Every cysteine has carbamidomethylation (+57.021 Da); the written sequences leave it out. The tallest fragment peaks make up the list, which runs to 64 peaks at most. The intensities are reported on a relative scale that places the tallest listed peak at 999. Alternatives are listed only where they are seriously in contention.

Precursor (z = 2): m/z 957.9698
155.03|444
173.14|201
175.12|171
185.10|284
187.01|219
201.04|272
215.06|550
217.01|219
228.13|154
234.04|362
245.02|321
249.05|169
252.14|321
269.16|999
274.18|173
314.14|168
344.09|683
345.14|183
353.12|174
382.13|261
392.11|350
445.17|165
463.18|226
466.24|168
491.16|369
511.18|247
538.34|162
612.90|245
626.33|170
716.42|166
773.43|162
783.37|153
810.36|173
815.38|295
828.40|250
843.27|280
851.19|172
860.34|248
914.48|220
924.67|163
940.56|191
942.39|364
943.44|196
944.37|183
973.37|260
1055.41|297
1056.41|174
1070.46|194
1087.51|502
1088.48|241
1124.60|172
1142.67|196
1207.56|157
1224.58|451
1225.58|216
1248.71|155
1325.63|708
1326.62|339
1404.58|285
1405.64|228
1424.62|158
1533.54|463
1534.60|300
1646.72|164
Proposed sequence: VDEFVTHNLSFDEINK(+8.01)
How sure: almost certain
Modified residues: a heavy SILAC label on K16 | Elemental formula: C79[13C]6H127N19[15N]2O29 | Error: -0.0 ppm | Explained intensity: 67% | Bond coverage: 14 of 15 | Source protein: Alcohol dehydrogenase class-3 (ADH5, P11766)
Peak labels:
155.03|444 <y1>
173.14|201 <unassigned>
175.12|171 <unassigned>
185.10|284 <unassigned>
187.01|219 <a2>
201.04|272 <unassigned>
215.06|550 <b2>
217.01|219 <unassigned>
228.13|154 <unassigned>
234.04|362 <unassigned>
245.02|321 <unassigned>
249.05|169 <unassigned>
252.14|321 <y2-NH3>
269.16|999 <y2>
274.18|173 <unassigned>
314.14|168 <unassigned>
344.09|683 <b3>
345.14|183 <unassigned>
353.12|174 <unassigned>
382.13|261 <y3>
392.11|350 <unassigned>
445.17|165 <unassigned>
463.18|226 <a4>
466.24|168 <unassigned>
491.16|369 <b4>
511.18|247 <y4>
538.34|162 <unassigned>
612.90|245 <y10++>
626.33|170 <y5>
716.42|166 <unassigned>
773.43|162 <y6>
783.37|153 <unassigned>
810.36|173 <b7-H2O>
815.38|295 <unassigned>
828.40|250 <b7>
843.27|280 <y7-NH3>
851.19|172 <unassigned>
860.34|248 <y7>
914.48|220 <unassigned>
924.67|163 <unassigned>
940.56|191 <unassigned>
942.39|364 <b8>
943.44|196 <b8 isotope>
944.37|183 <unassigned>
973.37|260 <y8>
1055.41|297 <b9>
1056.41|174 <b9 isotope>
1070.46|194 <y9-NH3>
1087.51|502 <y9>
1088.48|241 <y9 isotope>
1124.60|172 <unassigned>
1142.67|196 <unassigned>
1207.56|157 <y10-NH3>
1224.58|451 <y10>
1225.58|216 <y10 isotope>
1248.71|155 <unassigned>
1325.63|708 <y11>
1326.62|339 <y11 isotope>
1404.58|285 <b12>
1405.64|228 <b12 isotope>
1424.62|158 <y12>
1533.54|463 <b13>
1534.60|300 <b13 isotope>
1646.72|164 <b14>

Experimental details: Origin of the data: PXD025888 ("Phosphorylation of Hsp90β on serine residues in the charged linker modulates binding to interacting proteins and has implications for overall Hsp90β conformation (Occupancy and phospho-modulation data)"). The specimen is from Homo sapiens. Instrument: Orbitrap Fusion. Fragment m/z values are accurate only to about 0.5.